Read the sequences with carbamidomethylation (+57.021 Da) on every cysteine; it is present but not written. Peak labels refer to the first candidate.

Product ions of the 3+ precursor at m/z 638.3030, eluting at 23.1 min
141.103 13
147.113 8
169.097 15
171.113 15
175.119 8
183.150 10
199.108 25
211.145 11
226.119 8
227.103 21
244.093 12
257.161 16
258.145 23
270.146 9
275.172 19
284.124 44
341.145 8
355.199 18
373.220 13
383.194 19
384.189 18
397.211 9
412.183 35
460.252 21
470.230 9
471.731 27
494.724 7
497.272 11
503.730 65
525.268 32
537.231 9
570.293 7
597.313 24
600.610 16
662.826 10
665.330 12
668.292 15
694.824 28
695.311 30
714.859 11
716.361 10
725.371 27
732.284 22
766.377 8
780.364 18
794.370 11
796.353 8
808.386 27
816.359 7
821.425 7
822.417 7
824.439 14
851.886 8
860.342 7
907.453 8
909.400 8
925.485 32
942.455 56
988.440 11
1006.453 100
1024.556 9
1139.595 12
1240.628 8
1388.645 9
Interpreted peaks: [(147.113, "y1 +K"), (275.172, "y2 +Q"), (537.231, "y4 +M[+15.9949]D"), (665.330, "y5 +K"), (780.364, "y6 +D"), (909.400, "y7 +E"), (1006.453, "y8 +P"), (503.730, "y8²⁺"), (1388.645, "y12"), (694.824, "y12²⁺"), (816.359, "y15²⁺ +DGA"), (851.886, "y16²⁺ +A"), (600.610, "y17³⁺ +P"), (211.145, "b2 +LP"), (397.211, "b4 +AD"), (525.268, "b6 +GA"), (808.386, "b9 +PEG"), (907.453, "b10 +V"), (257.161, "y2-H2O"), (258.145, "y2-NH3"), (716.361, "y6-CH4SO"), (942.455, "y8-CH4SO"), (988.440, "y8-H2O"), (471.731, "y8-CH4SO²⁺"), (494.724, "y8-H2O²⁺"), (662.826, "y12-CH4SO²⁺"), (183.150, "a2"), (497.272, "a6"), (226.119, "GAP internal"), (244.093, "ADG internal"), (284.124, "PAD internal"), (341.145, "PADG internal"), (383.194, "PEGV internal"), (412.183, "PADGA internal"), (732.284, "PEDKM[+15.9949]D internal")]
Candidates, best first:
#1 LPADGAPEGVPEDKM[+15.9949]DQK	99%
Formula: C80H129N21O31S | Monoisotopic mass: 1911.8884 Da | Intensity explained: 63% | Backbone bonds with an ion: 13 of 17 | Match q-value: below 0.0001 | Protein: Translation machinery-associated protein 20 (FUG_LOCUS133181, A0A2H3GEC1) | Protein's organism: Gibberella zeae | Order not shown by the fragments: G5-A6, P7-G9, M15-D16
Another precursor seems to contribute: TPAGGVSTTNVTVQHSPTR [z=3] - y1 175.119, b2 199.108, b3 270.146, y3 373.220, b5 384.189, y4 460.252, b7 570.293, y5 597.313, y6 725.371, y7 824.439, y8 925.485, y9 1024.556

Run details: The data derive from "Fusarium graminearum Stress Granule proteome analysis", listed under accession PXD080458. The sample under study is from Fusarium graminearum. Recorded for this sample: extract: stress granule-enriched fraction. Proteolysis was carried out with trypsin. The instrument in this experiment was Q Exactive.